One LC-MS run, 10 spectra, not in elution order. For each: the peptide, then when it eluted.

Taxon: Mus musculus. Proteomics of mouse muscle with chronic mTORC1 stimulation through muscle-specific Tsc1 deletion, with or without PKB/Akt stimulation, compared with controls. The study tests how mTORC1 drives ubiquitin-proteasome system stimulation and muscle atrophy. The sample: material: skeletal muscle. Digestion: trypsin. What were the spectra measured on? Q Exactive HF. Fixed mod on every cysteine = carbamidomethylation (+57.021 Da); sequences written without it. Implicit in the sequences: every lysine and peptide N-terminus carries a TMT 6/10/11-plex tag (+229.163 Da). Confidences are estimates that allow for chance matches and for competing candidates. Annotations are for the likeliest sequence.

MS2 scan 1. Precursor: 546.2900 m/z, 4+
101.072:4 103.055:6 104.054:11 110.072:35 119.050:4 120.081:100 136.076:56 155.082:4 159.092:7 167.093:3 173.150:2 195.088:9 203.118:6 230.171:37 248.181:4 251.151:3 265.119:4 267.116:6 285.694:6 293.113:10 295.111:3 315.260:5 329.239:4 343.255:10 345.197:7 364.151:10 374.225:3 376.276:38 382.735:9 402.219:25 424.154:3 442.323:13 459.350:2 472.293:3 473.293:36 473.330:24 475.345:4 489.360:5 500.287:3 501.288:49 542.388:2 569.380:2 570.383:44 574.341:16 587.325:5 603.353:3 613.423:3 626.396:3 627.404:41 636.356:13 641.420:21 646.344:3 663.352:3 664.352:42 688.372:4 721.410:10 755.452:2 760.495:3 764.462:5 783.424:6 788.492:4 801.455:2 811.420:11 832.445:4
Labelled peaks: 376.28 [y1 +K], 473.33 [y2 +P], 570.38 [y3 +P], 285.69 [y3++], 627.40 [y4 +G], 764.46 [y5 +H], 382.74 [y5++], 345.20 [b1 +D], 402.22 [b2 +G], 501.29 [b3 +V], 664.35 [b4 +Y], 811.42 [b5 +F], 646.34 [b4-H2O], 374.23 [a2], 473.29 [a3], 636.36 [a4], 783.42 [a5], 155.08 [int(GP)], 167.09 [int(HG-CO)], 195.09 [int(HG)], 251.15 [int(LH)], 265.12 [int(YE-CO)], 267.12 [int(MY-CO)], 293.11 [int(YE)], 295.11 [int(MY)], 364.15 [int(YEA)], 424.15 [int(MYE)], 104.05 [imm(M)], 110.07 [imm(H)], 120.08 [imm(F)], 136.08 [imm(Y)], 230.17 [whole tag]
Peptide call: DGVYFMYEALHGPPK (very likely)
Retention time: 72.5 min

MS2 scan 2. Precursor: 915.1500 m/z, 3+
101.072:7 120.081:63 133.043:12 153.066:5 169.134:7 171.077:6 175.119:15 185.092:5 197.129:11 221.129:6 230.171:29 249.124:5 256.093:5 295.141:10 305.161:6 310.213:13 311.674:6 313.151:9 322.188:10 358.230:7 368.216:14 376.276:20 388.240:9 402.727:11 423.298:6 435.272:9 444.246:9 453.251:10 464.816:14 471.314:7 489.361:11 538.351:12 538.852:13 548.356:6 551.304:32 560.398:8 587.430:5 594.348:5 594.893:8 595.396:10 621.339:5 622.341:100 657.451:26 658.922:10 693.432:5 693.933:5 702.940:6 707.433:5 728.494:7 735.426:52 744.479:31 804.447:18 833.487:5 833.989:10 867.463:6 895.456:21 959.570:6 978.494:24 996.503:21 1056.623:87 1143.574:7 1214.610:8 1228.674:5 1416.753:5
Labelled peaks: 175.12 [y1 +R], 322.19 [y2 +F], 435.27 [y3 +L], 548.36 [y4 +L], 744.48 [y6 +PV], 959.57 [y8 +SQ], 1056.62 [y9 +P], 1228.67 [y11 +GD], 1416.75 [y13 +ST], 388.24 [b2 +SA], 551.30 [b3 +Y], 622.34 [b4 +A], 735.43 [b5 +L], 895.46 [b6 +C], 996.50 [b7 +T], 1143.57 [b8 +F], 1214.61 [b9 +A], 305.16 [y2-NH3], 978.49 [b7-H2O], 594.35 [a4], 707.43 [a5], 867.46 [a6], 169.13 [int(PV-CO)], 185.09 [int(PS)], 197.13 [int(PV)], 221.13 [int(TF-CO)], 249.12 [int(TF)], 295.14 [int(PSQ-H2O)], 310.21 [int(PVL)], 313.15 [int(PSQ)], 423.30 [int(PVLL)], 101.07 [imm(Q)], 120.08 [imm(F)], 133.04 [imm(C(cam))], 230.17 [whole tag]
Peptide call: SAYALCTFALSTGDPSQPVLLFR (near certain)
Retention time: 89.9 min

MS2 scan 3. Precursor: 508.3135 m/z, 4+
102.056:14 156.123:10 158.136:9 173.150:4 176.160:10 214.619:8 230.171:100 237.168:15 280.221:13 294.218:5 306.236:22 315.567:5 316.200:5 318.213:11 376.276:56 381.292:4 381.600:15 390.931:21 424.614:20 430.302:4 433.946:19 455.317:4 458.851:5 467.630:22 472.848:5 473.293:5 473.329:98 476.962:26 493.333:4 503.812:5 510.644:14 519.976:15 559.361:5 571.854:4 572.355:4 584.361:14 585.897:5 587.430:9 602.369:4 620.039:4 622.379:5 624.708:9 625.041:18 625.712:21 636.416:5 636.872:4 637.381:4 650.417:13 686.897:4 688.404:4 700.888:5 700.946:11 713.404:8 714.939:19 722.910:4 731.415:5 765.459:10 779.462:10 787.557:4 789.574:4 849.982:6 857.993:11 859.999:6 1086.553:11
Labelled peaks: 376.28 [y1 +K], 473.33 [y2 +P], 237.17 [y2++], 602.37 [y3 +E], 731.42 [y4 +E], 1086.55 [y7 +PEE], 587.43 [b1 +K], 294.22 [b1++], 472.85 [b2++ +K], 315.57 [b2+++], 585.90 [b4++ +PE], 390.93 [b4+++], 650.42 [b5++ +E], 433.95 [b5+++], 714.94 [b6++ +E], 476.96 [b6+++], 779.46 [b7++ +E], 519.98 [b7+++], 455.32 [y2-H2O], 584.36 [y3-H2O], 713.40 [y4-H2O], 503.81 [p-H2O++++], 102.06 [imm(E)], 230.17 [whole tag]
Peptide call: KKPEEEEPK (near certain)
Retention time: 26.6 min

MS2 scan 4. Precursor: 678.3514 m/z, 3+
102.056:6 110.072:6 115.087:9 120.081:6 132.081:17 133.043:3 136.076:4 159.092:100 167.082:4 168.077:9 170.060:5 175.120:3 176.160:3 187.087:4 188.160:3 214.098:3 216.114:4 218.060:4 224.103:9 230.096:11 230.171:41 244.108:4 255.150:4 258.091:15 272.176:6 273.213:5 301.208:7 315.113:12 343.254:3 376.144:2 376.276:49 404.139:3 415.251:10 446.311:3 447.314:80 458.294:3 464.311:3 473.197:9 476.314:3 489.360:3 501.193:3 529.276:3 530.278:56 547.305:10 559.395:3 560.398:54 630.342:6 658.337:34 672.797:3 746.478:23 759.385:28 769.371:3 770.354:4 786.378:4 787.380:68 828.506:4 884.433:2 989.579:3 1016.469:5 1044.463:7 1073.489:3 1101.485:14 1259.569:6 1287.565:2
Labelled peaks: 376.28 [y1 +K], 447.31 [y2 +A], 560.40 [y3 +L], 746.48 [y4 +W], 989.58 [y6 +GW], 301.21 [b1 +A], 415.25 [b2 +N], 530.28 [b3 +D], 658.34 [b4 +Q], 787.38 [b5 +E], 884.43 [b6 +P], 1044.46 [b7 +C], 1101.49 [b8 +G], 1287.57 [b9 +W], 769.37 [b5-H2O], 770.35 [b5-NH3], 273.21 [a1], 630.34 [a4], 759.39 [a5], 1016.47 [a7], 1073.49 [a8], 1259.57 [a9], 216.11 [int(GW-CO)], 218.06 [int(CG)], 230.10 [int(PC-CO)], 244.11 [int(GW)], 258.09 [int(PC)], 315.11 [int(PCG)], 404.14 [int(CGW)], 501.19 [int(PCGW)], 102.06 [imm(E)], 133.04 [imm(C(cam))], 159.09 [imm(W)], 230.17 [whole tag]
Peptide call: ANDQEPCGWWLAK (near certain)
Retention time: 67.5 min

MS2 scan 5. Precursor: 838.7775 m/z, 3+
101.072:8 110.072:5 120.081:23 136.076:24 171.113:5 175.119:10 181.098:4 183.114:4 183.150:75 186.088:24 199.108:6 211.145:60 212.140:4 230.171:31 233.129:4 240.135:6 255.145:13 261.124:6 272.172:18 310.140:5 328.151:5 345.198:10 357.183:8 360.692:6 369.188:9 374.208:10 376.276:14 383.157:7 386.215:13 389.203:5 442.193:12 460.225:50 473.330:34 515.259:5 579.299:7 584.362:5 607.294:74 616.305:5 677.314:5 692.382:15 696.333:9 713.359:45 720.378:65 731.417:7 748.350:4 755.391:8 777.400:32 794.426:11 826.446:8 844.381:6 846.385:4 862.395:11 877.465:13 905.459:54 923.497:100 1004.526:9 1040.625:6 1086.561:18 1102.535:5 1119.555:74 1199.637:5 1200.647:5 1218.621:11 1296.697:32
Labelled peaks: 175.12 [y1 +R], 272.17 [y2 +P], 386.22 [y3 +N], 515.26 [y4 +E], 616.31 [y5 +T], 713.36 [y6 +P], 357.18 [y6++], 826.45 [y7 +L], 923.50 [y8 +P], 1086.56 [y9 +Y], 1199.64 [y10 +L], 1296.70 [y11 +P], 345.20 [b1 +D], 460.23 [b2 +D], 607.29 [b3 +F], 720.38 [b4 +L], 777.40 [b5 +G], 905.46 [b6 +Q], 1004.53 [b7 +V], 1119.56 [b8 +D], 1218.62 [b9 +V], 255.15 [y2-NH3], 369.19 [y3-NH3], 696.33 [y6-NH3], 1102.54 [b8-NH3], 579.30 [a3], 692.38 [a4], 877.47 [a6], 171.11 [int(LG)], 181.10 [int(PT-H2O)], 183.15 [int(PL-CO)], 186.09 [int(GQ)], 199.11 [int(PT)], 211.15 [int(PL)], 233.13 [int(YP-CO)], 261.12 [int(YP)], 310.14 [int(PTE-H2O)], 328.15 [int(PTE)], 374.21 [int(PLY)], 442.19 [int(PTEN)], 101.07 [imm(Q)], 120.08 [imm(F)], 136.08 [imm(Y)], 230.17 [whole tag], 1200.65 [y10 isotope]
Peptide call: DDFLGQVDVPLYPLPTENPR (near certain)
Retention time: 88.0 min

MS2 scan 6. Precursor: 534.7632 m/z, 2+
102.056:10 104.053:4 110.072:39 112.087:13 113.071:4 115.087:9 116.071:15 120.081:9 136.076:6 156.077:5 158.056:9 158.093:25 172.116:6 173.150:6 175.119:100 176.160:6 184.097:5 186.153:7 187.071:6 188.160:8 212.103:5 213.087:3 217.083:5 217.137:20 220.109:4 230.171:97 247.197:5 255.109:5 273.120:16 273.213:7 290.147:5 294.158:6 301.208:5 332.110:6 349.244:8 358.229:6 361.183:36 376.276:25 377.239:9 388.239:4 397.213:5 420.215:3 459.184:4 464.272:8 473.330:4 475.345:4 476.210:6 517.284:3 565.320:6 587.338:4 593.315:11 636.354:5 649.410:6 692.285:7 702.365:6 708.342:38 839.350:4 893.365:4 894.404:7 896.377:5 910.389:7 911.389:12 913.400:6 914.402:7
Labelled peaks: 175.12 [y1 +R], 290.15 [y2 +D], 361.18 [y3 +A], 476.21 [y4 +D], 692.29 [y6 +SE], 377.24 [b1 +F], 464.27 [b2 +S], 593.32 [b3 +E], 708.34 [b4 +D], 894.40 [b6 +AD], 158.09 [y1-NH3], 273.12 [y2-NH3], 459.18 [y4-NH3], 349.24 [a1], 565.32 [a3], 332.11 [int(SED)], 102.06 [imm(E)], 112.09 [imm(R-NH3)], 120.08 [imm(F)], 230.17 [whole tag]
Peptide call: FSEDADR (near certain)
Retention time: 26.0 min

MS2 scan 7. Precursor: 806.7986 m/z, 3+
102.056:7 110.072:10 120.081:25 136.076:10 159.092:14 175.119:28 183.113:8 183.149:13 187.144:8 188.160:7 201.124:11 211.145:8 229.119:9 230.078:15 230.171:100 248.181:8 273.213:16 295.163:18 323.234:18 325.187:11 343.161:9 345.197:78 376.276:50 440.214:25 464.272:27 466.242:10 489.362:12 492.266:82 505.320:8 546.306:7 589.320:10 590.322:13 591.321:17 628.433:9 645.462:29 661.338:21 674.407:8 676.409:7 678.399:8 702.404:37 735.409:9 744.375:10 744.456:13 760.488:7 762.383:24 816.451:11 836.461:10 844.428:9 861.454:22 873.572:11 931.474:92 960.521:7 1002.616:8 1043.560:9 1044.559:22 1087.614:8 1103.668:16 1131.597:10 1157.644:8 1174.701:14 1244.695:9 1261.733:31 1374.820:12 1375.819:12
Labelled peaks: 175.12 [y1 +R], 645.46 [y3 +KI], 323.23 [y3++], 760.49 [y4 +D], 873.57 [y5 +L], 1002.62 [y6 +E], 1103.67 [y7 +T], 1174.70 [y8 +A], 1261.73 [y9 +S], 1374.82 [y10 +L], 744.46 [y11++ +L], 345.20 [b1 +D], 492.27 [b2 +F], 589.32 [b3 +P], 702.40 [b4 +L], 816.45 [b5 +N], 931.47 [b6 +D], 1044.56 [b7 +L], 1157.64 [b8 +L], 628.43 [y3-NH3], 464.27 [a2], 674.41 [a4], 183.11 [int(LS-H2O)], 183.15 [int(PL-CO)], 201.12 [int(LS)], 211.15 [int(PL)], 229.12 [int(DL)], 230.08 [int(ND)], 325.19 [int(PLN)], 343.16 [int(LND)], 440.21 [int(PLND)], 102.06 [imm(E)], 120.08 [imm(F)], 230.17 [whole tag], 1375.82 [y10 isotope]
Peptide call: DFPLNDLLSATELDKIR (near certain)
Retention time: 90.7 min

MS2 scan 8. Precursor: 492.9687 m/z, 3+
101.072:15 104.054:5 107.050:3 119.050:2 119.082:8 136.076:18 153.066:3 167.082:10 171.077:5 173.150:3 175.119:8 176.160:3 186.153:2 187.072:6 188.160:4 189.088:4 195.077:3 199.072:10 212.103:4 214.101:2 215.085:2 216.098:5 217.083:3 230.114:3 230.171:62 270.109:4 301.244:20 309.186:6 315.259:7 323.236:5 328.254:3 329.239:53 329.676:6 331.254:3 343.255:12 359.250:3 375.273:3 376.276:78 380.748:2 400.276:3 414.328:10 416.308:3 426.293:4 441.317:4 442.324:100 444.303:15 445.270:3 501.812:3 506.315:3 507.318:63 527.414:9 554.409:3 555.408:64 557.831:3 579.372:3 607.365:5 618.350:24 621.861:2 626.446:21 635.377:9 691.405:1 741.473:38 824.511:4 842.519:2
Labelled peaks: 376.28 [y1 +K], 507.32 [y2 +M], 635.38 [y3 +Q], 329.24 [b1 +V], 442.32 [b2 +L], 555.41 [b3 +I], 626.45 [b4 +A], 741.47 [b5 +D], 842.52 [b6 +T], 359.25 [y1-NH3], 618.35 [y3-NH3], 824.51 [b6-H2O], 301.24 [a1], 414.33 [a2], 527.41 [a3], 187.07 [int(AD)], 189.09 [int(DT-CO)], 199.07 [int(DT-H2O)], 212.10 [int(TQ-H2O)], 217.08 [int(DT)], 230.11 [int(TQ)], 101.07 [imm(Q)], 104.05 [imm(M)], 230.17 [whole tag]
Peptide call: VLIADTQMK (near certain)
Retention time: 53.1 min

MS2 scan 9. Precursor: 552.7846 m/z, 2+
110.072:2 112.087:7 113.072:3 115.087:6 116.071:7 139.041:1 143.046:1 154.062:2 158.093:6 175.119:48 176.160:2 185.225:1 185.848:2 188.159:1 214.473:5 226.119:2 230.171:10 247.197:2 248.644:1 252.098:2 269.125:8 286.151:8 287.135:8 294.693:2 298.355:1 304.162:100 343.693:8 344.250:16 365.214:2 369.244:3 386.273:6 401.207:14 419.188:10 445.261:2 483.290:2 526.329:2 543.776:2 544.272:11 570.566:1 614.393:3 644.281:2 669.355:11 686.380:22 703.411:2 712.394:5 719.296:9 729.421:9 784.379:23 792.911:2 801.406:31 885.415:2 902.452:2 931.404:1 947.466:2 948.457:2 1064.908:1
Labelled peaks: 175.12 [y1 +R], 304.16 [y2 +E], 419.19 [y3 +D], 719.30 [y7], 386.27 [b1 +R], 686.38 [b5], 343.69 [b5++], 801.41 [b6 +D], 401.21 [b6++], 158.09 [y1-NH3], 286.15 [y2-H2O], 287.14 [y2-NH3], 483.29 [b3-NH3], 669.36 [b5-NH3], 784.38 [b6-NH3], 543.78 [p-H2O++], 544.27 [p-NH3++], 112.09 [imm(R-NH3)], 230.17 [whole tag]
Peptide call: RGGADDER (very likely)
Retention time: 11.4 min

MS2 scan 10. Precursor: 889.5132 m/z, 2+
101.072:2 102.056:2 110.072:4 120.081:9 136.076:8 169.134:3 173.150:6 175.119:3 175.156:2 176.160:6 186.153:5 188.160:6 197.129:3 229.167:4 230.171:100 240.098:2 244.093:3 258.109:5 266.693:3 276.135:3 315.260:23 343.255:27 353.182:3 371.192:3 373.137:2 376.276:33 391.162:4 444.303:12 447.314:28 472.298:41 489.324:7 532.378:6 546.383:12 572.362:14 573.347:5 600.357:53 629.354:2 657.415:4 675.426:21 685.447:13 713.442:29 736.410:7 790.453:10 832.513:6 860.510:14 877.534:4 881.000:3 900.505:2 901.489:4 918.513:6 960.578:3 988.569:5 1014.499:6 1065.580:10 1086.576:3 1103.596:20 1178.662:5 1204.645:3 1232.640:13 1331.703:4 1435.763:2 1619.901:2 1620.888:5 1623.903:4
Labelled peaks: 376.28 [y1 +K], 447.31 [y2 +A], 546.38 [y3 +V], 675.43 [y4 +E], 790.45 [y5 +D], 918.51 [y6 +Q], 1065.58 [y7 +F], 1178.66 [y8 +L], 1435.76 [y10 +EQ], 343.26 [b1 +L], 472.30 [b2 +E], 600.36 [b3 +Q], 713.44 [b4 +L], 860.51 [b5 +F], 988.57 [b6 +Q], 1103.60 [b7 +D], 1232.64 [b8 +E], 1331.70 [b9 +V], 657.42 [y4-H2O], 900.51 [y6-H2O], 901.49 [y6-NH3], 1086.58 [b7-NH3], 315.26 [a1], 444.30 [a2], 572.36 [a3], 685.45 [a4], 832.51 [a5], 960.58 [a6], 1204.65 [a8], 881.00 [p-NH3++], 240.10 [int(EQ-H2O)], 244.09 [int(QD)], 258.11 [int(EQ)], 276.14 [int(FQ)], 353.18 [int(EQL-H2O)], 371.19 [int(EQL)], 373.14 [int(QDE)], 391.16 [int(FQD)], 101.07 [imm(Q)], 102.06 [imm(E)], 120.08 [imm(F)], 230.17 [whole tag]
Peptide call: LEQLFQDEVAK (near certain)
Retention time: 76.4 min